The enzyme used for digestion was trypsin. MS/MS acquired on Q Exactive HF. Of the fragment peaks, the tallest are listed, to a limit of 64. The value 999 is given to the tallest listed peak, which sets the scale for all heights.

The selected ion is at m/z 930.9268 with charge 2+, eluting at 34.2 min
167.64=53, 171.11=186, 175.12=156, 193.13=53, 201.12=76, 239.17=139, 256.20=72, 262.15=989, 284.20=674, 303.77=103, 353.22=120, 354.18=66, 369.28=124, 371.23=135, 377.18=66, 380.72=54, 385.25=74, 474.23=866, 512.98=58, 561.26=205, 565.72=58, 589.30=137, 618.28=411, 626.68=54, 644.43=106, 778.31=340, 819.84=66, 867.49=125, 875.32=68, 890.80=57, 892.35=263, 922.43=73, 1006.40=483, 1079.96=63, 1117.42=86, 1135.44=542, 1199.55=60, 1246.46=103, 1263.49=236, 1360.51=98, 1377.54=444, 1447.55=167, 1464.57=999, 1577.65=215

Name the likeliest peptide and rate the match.
IGILSNQENNC(cam)GSPDSR
ID confidence: high, 99%
Runners-up: none found

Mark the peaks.
y1	175.12
y2	262.15
y3	377.18
y4	474.23
y5	561.26
y6	618.28
y7	778.31
y8	892.35
y9	1006.40
y10	1135.44
y11	1263.49
y12	1377.54
y13	1464.57
y14	1577.65
b2	171.11
b3	284.20
y8-NH3	875.32
y10-H2O	1117.42
y11-NH3	1246.46
y12-NH3	1360.51
y13-NH3	1447.55
a3	256.20
int LS	201.12
int GILS	371.23

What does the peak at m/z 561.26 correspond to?
m/z 561.26 represents y5, namely the last 5 residues (SPDSR), charge 1+.

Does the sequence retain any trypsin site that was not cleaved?
The peptide contains none.